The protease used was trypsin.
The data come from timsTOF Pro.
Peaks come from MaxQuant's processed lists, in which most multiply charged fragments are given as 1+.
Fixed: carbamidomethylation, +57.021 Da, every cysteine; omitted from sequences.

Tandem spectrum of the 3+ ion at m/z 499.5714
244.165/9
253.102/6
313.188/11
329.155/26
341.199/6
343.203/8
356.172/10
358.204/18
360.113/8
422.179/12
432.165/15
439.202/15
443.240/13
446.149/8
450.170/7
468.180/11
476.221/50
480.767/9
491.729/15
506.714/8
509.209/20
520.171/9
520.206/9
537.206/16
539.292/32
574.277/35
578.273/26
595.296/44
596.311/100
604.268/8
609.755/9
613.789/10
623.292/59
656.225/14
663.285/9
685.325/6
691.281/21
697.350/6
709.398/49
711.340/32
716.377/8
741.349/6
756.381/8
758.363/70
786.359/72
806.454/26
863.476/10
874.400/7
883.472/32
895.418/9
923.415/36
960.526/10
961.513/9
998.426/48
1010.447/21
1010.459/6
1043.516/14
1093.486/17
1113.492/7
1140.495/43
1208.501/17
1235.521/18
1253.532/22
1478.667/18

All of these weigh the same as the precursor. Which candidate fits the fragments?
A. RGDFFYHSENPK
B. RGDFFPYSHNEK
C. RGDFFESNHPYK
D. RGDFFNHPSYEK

The peptide is RGDFFYHSENPK (A). b and y ion matches: 13 for A, 4 for B, 4 for C and 4 for D.

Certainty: very high
Peak identities: [(244.17, "y2"), (358.20, "y3"), (574.28, "y5"), (711.34, "y6"), (356.17, "y6^2"), (874.40, "y7"), (329.16, "b3"), (476.22, "b4"), (623.29, "b5"), (786.36, "b6"), (923.42, "b7"), (1010.45, "b8"), (1253.53, "b10"), (1235.52, "b10-H2O"), (595.30, "a5"), (758.36, "a6"), (895.42, "a7"), (468.18, "internal-HSEN")]